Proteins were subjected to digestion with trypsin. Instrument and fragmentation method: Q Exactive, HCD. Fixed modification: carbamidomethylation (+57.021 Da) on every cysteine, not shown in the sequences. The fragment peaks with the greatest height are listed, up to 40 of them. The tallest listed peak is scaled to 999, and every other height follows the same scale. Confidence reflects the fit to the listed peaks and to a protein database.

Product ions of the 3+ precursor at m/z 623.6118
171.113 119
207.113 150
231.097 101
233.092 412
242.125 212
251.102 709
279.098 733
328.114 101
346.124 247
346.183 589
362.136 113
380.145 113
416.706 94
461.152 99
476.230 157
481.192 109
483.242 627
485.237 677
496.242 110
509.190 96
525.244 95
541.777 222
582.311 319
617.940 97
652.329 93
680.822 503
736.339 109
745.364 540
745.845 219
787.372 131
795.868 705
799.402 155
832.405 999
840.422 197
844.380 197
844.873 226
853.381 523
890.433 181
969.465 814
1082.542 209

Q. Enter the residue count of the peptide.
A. Length: 16 residues.

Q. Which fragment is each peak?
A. 346.183 y4; 483.242 y5 +H; 242.125 y5++; 582.311 y6 +V; 832.405 y8 +SY; 416.706 y8++; 969.465 y9 +H; 485.237 y9++; 1082.542 y10 +L; 541.777 y10++; 680.822 y12++ +DY; 795.868 y14++ +TE; 853.381 y15++ +D; 279.098 b2 +YD; 380.145 b3 +T; 509.190 b4 +E; 476.230 y9-H2O++; 736.339 y13-H2O++; 844.380 y15-H2O++; 844.873 y15-NH3++; 362.136 b3-H2O; 251.102 a2; 481.192 a4; 617.940 precursor-NH3+++; 231.097 internal-TE; 328.114 internal-DTE-H2O; 346.124 internal-DTE; 461.152 internal-DTED

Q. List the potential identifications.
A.
#1 YDTEDYLHSYVHGGGR (99%)